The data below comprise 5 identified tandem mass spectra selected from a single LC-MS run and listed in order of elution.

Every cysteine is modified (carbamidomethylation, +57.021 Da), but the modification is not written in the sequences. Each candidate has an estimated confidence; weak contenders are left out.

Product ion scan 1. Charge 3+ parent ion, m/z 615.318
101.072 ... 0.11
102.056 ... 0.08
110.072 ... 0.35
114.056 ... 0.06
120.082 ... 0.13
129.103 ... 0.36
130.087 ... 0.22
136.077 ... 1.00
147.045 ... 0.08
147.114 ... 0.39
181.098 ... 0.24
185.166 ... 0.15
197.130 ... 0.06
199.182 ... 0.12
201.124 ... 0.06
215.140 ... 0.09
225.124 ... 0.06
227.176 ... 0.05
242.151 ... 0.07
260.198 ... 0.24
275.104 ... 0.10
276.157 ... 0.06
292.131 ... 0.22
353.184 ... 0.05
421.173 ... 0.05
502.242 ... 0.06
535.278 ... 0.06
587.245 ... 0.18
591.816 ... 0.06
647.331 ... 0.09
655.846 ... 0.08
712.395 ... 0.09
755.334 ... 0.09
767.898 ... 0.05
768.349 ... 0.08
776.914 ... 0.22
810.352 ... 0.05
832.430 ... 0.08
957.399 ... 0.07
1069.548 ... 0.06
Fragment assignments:
ion	m/z
Q immonium	101.072
E immonium	102.056
H immonium	110.072
y1-H2O	129.103
y1-NH3	130.087
Y immonium	136.077
y1	147.114
int. IT-H2O	197.130
int. IT	215.140
int. LQ	242.151
y2	260.198
b2-NH3	275.104
b2	292.131
b3	421.173
y10^2	535.278
y11^2	591.816
y12-NH3^2	647.331
y12^2	655.846
y13^2	712.395
y14-H2O^2	767.898
y14^2	776.914
y15-NH3^2	832.430
y10	1069.548
Hits:
#1 YQELQITAGRHGDDLK - 0.90
From protein: Keratin, type II cytoskeletal 1b (KRT77, Q7Z794); Organism: Homo sapiens

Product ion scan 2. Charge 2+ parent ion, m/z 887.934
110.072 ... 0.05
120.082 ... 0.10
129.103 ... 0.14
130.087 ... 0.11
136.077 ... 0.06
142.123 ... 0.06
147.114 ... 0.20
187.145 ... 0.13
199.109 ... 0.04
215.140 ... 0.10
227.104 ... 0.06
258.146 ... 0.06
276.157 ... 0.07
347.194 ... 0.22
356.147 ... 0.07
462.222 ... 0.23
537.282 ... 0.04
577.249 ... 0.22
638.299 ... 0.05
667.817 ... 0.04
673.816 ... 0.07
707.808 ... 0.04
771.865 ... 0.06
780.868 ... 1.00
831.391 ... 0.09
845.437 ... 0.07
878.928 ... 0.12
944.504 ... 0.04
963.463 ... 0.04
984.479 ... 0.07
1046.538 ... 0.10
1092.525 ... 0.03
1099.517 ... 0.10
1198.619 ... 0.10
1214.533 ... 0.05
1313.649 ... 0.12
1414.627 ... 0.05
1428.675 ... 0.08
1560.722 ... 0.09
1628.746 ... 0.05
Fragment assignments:
ion	m/z
y1-H2O	129.103
y1-NH3	130.087
y1	147.114
a2	187.145
int. TP	199.109
b2	215.140
int. PE	227.104
y2-H2O	258.146
y2	276.157
y3	347.194
int. PEE	356.147
y4	462.222
y5	577.249
y11^2	667.817
y13-H2O^2	771.865
y13^2	780.868
y14^2	831.391
parent-H2O^2	878.928
y8	963.463
b10	1198.619
b11	1313.649
b12	1428.675
y13	1560.722
b14	1628.746
Hits:
#1 LTPEEIERMVN(deam)DAEK - 0.99
From protein: Endoplasmic reticulum chaperone BiP (HSPA5, P11021); Organism: Homo sapiens

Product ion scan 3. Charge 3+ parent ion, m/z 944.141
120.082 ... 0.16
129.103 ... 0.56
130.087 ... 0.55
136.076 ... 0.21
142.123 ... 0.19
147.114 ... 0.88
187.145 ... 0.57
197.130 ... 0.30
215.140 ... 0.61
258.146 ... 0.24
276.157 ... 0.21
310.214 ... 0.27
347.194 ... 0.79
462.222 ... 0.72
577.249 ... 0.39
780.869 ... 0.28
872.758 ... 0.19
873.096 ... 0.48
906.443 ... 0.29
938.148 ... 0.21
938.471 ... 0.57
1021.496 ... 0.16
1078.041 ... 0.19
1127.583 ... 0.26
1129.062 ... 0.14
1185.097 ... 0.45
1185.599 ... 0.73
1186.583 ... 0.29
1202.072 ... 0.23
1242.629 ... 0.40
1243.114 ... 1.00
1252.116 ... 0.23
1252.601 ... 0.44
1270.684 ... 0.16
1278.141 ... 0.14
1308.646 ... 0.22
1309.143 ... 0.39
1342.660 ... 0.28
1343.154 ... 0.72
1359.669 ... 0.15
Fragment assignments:
ion	m/z
y1-H2O	129.103
y1-NH3	130.087
y1	147.114
a2	187.145
b2-H2O	197.130
b2	215.140
y2-H2O	258.146
y2	276.157
b3-H2O	310.214
y3	347.194
y4	462.222
y5	577.249
y13^2	780.869
y22^3	872.758
y22^3+i	873.096
y23^3	906.443
parent-NH3^3	938.471
b18^2	1078.041
b19^2	1127.583
b20^2	1185.097
b20^2+i	1185.599
b11	1270.684
b22^2	1278.141
y22^2	1308.646
y22^2+i	1309.143
b23^2	1342.660
b23^2+i	1343.154
Hits:
#1 ITITNDQNRLTPEEIERMVN(deam)DAEK - 0.90
From protein: Endoplasmic reticulum chaperone BiP (HSPA5, P11021); Organism: Homo sapiens

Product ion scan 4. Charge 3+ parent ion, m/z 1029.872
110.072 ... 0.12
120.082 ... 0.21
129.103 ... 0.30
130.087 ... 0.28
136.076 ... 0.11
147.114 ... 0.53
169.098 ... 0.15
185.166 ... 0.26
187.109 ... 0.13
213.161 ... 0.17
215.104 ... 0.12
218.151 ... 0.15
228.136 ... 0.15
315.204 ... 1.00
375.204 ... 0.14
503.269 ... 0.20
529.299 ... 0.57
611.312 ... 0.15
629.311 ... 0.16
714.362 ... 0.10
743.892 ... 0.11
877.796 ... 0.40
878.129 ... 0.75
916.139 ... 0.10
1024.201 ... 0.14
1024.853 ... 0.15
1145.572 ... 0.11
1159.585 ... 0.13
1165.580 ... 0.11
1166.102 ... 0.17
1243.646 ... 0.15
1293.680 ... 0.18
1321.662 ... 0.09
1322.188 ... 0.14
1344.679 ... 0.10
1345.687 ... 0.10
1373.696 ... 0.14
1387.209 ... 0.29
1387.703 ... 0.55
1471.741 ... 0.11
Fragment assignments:
ion	m/z
F immonium	120.082
y1-H2O	129.103
y1-NH3	130.087
y1	147.114
int. PA	169.098
a2	185.166
int. SV	187.109
b2	213.161
y2	218.151
y3	315.204
y5	503.269
y10^2	529.299
y27^3	916.139
parent-NH3^3	1024.201
y12	1243.646
b26^2	1321.662
y13	1344.679
y13+i	1345.687
y27^2	1373.696
b27^2	1387.209
b27^2+i	1387.703
Hits:
#1 VLEN(deam)AEGARTTPSVVAFTADGERLVGMPAK - 0.90
From protein: Stress-70 protein, mitochondrial (HSPA9, P38646); Organism: Homo sapiens

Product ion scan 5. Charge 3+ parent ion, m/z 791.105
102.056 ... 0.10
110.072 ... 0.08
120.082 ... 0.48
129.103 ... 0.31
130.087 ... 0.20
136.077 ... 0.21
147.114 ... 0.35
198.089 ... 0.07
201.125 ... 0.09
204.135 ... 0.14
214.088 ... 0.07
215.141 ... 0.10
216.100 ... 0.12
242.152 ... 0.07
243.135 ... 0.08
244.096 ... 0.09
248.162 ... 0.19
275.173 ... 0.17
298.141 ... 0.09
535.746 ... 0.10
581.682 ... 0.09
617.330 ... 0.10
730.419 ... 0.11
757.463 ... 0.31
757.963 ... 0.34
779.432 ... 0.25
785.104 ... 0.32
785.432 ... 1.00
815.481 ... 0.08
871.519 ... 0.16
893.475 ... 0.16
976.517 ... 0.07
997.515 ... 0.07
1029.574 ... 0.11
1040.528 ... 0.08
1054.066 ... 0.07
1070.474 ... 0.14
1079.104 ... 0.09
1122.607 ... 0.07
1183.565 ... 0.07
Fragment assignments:
ion	m/z
E immonium	102.056
y1-H2O	129.103
y1-NH3	130.087
y1	147.114
b2-H2O	198.089
int. LT	215.141
b2	216.100
int. EL	243.135
y2	248.162
b3-NH3	298.141
y13^2	757.463
y13^2+i	757.963
parent-H2O^3	785.104
parent-NH3^3	785.432
y15^2	871.519
b18-NH3^2	997.515
b19-NH3^2	1054.066
Hits:
#1 QSVEADIN(deam)GLRRVLDELTLTK - 0.90
From protein: Keratin, type I cytoskeletal 10 (KRT10, P13645); Organism: Homo sapiens

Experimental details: The sample under study is from Homo sapiens. Recorded for this sample: method: Q Exactive, LC-MS/MS. Protease used: trypsin. Peptides were fragmented with HCD.